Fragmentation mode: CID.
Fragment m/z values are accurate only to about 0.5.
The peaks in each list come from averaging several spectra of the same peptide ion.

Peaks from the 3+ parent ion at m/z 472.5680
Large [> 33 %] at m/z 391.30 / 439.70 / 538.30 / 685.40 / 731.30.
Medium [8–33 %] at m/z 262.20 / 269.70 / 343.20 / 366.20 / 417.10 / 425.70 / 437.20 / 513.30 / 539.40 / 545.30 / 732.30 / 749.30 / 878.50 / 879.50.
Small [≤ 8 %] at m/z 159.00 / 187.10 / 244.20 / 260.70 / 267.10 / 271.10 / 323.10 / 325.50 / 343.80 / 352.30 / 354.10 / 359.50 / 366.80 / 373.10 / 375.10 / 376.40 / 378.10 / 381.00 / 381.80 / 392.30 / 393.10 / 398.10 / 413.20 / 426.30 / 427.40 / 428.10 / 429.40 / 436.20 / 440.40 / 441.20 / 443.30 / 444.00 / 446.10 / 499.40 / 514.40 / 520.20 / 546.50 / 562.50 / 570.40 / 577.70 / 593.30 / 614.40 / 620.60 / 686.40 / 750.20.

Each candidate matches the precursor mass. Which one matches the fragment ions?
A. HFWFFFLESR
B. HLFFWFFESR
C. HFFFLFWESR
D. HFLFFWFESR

Answer: B
Matched b and y ions: 4 for A, 15 for B, 4 for C and 11 for D.

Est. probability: 99%
What each peak is:
262.20,y2
391.30,y3
538.30,y4
269.70,y4(2+)
685.40,y5
343.20,y5(2+)
545.30,b4
731.30,b5
366.20,b5(2+)
878.50,b6
439.70,b6(2+)
513.30,b7(2+)
244.20,y2-H2O
392.30,y3 iso1
539.40,y4 iso1
686.40,y5 iso1
732.30,b5 iso1
879.50,b6 iso1